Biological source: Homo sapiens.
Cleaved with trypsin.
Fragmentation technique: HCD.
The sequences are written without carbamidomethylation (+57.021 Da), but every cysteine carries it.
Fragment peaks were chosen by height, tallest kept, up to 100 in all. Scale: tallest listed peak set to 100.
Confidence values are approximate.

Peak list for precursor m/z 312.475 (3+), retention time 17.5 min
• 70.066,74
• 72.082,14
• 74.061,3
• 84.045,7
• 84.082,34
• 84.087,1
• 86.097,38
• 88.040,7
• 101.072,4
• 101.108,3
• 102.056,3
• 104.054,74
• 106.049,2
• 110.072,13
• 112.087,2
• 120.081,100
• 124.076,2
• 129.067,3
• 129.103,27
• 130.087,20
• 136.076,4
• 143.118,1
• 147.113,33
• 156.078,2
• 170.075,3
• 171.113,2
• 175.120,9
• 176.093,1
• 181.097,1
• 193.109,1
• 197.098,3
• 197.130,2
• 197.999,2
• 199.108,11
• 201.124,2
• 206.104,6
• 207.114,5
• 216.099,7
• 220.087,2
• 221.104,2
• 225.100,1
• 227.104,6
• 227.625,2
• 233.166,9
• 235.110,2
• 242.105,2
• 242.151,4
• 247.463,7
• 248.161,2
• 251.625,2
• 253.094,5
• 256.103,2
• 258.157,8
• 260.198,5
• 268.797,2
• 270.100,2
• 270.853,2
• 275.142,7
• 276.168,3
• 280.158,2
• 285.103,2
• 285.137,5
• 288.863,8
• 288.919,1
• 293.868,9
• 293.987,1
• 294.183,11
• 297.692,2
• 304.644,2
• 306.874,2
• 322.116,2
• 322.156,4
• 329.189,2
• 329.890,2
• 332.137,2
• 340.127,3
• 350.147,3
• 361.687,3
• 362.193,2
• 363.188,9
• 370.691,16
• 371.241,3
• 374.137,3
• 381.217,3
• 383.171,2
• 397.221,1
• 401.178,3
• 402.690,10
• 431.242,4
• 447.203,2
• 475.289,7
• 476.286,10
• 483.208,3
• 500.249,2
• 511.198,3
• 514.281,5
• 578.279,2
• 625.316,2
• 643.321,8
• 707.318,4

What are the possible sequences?
MPEM[Oxidation]HFK
Match confidence: very strong
Other candidates: none found

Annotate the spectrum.
y1 +K (147.11) | y1^2 (74.06) | y2 +F (294.18) | y3 +H (431.24) | y4 +M[Oxidation] (578.28) | y5 +E (707.32) | y6^2 +P (402.69) | y6^3 (268.80) | y1-H2O (129.10) | y1-NH3 (130.09) | y4-CH4SO (514.28) | y5-CH4SO (643.32) | y6-CH4SO^2 (370.69) | internal PE-CO (199.11) | internal PE (227.10) | internal M[Oxidation]H (285.10) | internal HF (285.14) | internal PEM[Oxidation] (374.14) | internal PEM[Oxidation]H (511.20) | P immonium (70.07) | E-H2O immonium (84.05) | K-NH3 immonium (84.08) | K immonium (101.11) | E immonium (102.06) | M immonium (104.05) | H immonium (110.07) | F immonium (120.08)